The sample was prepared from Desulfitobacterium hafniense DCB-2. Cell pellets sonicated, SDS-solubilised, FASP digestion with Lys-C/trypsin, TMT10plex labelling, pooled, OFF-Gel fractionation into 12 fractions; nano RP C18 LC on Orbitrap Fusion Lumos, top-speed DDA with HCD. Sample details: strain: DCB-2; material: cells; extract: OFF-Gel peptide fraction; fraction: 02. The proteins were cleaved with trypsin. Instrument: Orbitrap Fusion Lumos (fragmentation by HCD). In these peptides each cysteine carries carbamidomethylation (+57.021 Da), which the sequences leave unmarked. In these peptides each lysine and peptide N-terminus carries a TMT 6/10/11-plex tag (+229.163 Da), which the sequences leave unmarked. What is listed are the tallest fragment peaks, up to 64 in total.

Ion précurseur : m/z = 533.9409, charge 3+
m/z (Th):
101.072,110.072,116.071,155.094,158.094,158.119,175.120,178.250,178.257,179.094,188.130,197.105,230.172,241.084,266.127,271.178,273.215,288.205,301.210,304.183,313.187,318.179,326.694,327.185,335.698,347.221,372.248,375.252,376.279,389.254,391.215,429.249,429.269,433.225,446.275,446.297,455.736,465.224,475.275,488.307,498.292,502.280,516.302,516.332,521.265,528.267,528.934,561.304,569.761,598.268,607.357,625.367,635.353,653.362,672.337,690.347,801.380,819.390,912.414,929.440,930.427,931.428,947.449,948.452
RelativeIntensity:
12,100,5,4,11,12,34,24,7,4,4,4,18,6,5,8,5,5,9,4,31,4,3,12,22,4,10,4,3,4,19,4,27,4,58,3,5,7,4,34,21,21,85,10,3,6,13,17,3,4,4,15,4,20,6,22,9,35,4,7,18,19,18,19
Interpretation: AAGSHQEEN(deam)GTLR 0.99
Molecular formula: C62[13C]4H107N20[15N]O25
Precursor error: +9.8 ppm
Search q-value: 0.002
Protein: PAS modulated sigma54 specific transcriptional regulator, Fis family (Dhaf_0604, B8FV24)
Location: 405-417
Peaks accounted for: {"imm. Q": 101.072, "imm. H": 110.072, "y1-NH3": 158.094, "y1": 175.120, "cleaved tag": 230.172, "int(HQ)": 266.127, "y2-NH3": 271.178, "a1": 273.215, "y2": 288.205, "b1": 301.210, "b5-H2O++": 318.179, "b5++": 327.185, "b2": 372.248, "y3": 389.254, "b6++": 391.215, "y4-NH3": 429.249, "b3": 429.269, "y4": 446.275, "b7++": 455.736, "y8-H2O++": 465.224, "a4": 488.307, "b4-H2O": 498.292, "b4": 516.302, "parent-NH3+++": 528.267, "y5": 561.304, "a5": 625.367, "b5-H2O": 635.353, "b5": 653.362, "y6-H2O": 672.337, "y6": 690.347, "y7-H2O": 801.380, "y7": 819.390, "y8-H2O": 929.440, "y8-NH3": 930.427, "y8-NH3 isotope": 931.428, "y8": 947.449, "y8 isotope": 948.452}